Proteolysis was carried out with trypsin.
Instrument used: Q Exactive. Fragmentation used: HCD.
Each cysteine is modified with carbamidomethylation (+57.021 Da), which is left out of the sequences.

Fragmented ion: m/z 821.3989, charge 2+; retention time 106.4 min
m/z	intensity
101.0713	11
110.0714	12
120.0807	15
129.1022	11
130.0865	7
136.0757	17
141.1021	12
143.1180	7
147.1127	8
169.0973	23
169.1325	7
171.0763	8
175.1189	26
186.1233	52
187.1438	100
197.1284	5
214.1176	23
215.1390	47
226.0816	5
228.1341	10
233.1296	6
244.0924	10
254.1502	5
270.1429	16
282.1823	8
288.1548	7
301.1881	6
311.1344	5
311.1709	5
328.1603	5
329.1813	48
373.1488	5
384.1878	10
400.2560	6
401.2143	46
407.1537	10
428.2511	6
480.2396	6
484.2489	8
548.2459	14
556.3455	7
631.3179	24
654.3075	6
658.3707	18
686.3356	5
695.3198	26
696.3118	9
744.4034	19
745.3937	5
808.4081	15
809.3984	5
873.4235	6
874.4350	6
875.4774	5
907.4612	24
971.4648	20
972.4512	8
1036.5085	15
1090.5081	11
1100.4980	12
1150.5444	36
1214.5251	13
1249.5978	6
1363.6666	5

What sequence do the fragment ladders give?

Since the precursor at m/z 821.3989 has charge 2+, its neutral mass is 1640.783 Da.

y series from the C-terminal end, starting value H2O + H+ (19.018):
y1 175.1189: +156.1011 = R
y3 401.2143: +226.0954 = a mass that would fit E + P
y4 548.2459: +147.0316 = M(+15.99)
y5 695.3198: +147.0739 = F
y6 808.4081: +113.0883 = L/I
y7 971.4648: +163.0567 = Y
y8 1100.4980: +129.0332 = E
Between the last y ion and the whole peptide (MH+): 541.29 = an unread stretch

The b-ion series, read from the N-terminus, with a start of 1.007 (one proton):
b2 215.1390: +214.1317 = a mass that would fit L/I + T
b3 329.1813: +114.0423 = N
b4 428.2511: +99.0698 = V

Given the precursor mass, the b ion at 428.2511 and the y ion at 1100.4980 break bonds that are 114.05 apart: N

Result: <gap 214.1317>NVNEYLFM(ox)<gap 226.0954>R, incomplete where a mass is shown. Read L as L or I.

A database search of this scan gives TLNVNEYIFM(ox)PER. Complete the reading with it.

214.1317: TL, 214.132 by calculation
226.0954: PE, 226.095 by calculation
Total: 1640.787 Da calculated, 1640.783 Da from the precursor.

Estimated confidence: high, 99%
Peak labels: 120.0807 F immonium, 136.0757 Y immonium, 175.1189 y1, 186.1233 internal-NV-CO, 187.1438 a2, 197.1284 b2-H2O, 214.1176 internal-NV, 215.1390 b2, 226.0816 internal-NE-H2O, 228.1341 internal-LN, 244.0924 internal-NE, 301.1881 a3, 311.1709 b3-H2O, 328.1603 internal-NVN, 329.1813 b3, 384.1878 y3-NH3, 400.2560 a4, 401.2143 y3, 407.1537 internal-NEY, 428.2511 b4, 484.2489 y4-CH4SO, 548.2459 y4, 631.3179 y5-CH4SO, 654.3075 b6-NH3, 695.3198 y5, 744.4034 y6-CH4SO, 808.4081 y6, 907.4612 y7-CH4SO, 971.4648 y7, 1036.5085 y8-CH4SO, 1100.4980 y8, 1363.6666 y11-CH4SO